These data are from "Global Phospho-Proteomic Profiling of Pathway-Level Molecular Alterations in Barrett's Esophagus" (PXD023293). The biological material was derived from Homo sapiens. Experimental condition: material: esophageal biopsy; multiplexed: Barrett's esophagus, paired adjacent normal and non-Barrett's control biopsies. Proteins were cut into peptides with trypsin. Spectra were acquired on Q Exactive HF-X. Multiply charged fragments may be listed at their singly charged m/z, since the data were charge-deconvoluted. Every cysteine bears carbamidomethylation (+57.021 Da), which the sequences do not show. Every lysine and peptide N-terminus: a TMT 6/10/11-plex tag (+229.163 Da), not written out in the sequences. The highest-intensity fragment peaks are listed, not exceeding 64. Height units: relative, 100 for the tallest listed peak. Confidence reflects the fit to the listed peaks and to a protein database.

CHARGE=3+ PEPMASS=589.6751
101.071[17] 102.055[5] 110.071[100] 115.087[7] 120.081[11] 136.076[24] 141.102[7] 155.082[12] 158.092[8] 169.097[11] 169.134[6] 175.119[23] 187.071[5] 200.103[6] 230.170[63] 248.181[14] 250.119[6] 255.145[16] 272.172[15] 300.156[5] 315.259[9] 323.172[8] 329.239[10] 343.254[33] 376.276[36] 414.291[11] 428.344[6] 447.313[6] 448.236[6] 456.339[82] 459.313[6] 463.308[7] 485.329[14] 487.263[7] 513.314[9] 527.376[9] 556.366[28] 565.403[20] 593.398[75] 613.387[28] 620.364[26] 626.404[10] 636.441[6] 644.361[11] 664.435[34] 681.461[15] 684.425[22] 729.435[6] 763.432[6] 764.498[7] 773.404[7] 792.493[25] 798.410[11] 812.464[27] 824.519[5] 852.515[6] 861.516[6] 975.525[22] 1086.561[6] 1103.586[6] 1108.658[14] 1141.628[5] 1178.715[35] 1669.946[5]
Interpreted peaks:
ion	m/z
y1 +R	175.119
y2 +P	272.172
y4 +IQ	513.314
y5 +L	626.404
y7 +GE	812.464
y8 +Y	975.525
y9 +Q	1103.586
b1 +L	343.254
b2 +L	456.339
b3 +H	593.398
b4 +A	664.435
b5 +Q	792.493
b8 +YGE	1141.628
y1-NH3	158.092
y2-NH3	255.145
y9-NH3	1086.561
a1	315.259
a2	428.344
a3	565.403
a4	636.441
a5	764.498
GE internal	187.071
AQ internal	200.103
GEL internal	300.156
imm. Q	101.071
imm. E	102.055
imm. H	110.071
imm. Y	136.076
cleaved tag	230.170
Assignment: LLHAQYGELIQPR [0.99]
Modifications: only the fixed ones
Molecular formula: C78[13C]4H132N21[15N]O21
Explained intensity: 61%
Bond coverage: 10 of 12
Species: Homo sapiens
Neutral mass: 1766.003 Da
Residues whose order the peaks leave open: G7-E8, I10-Q11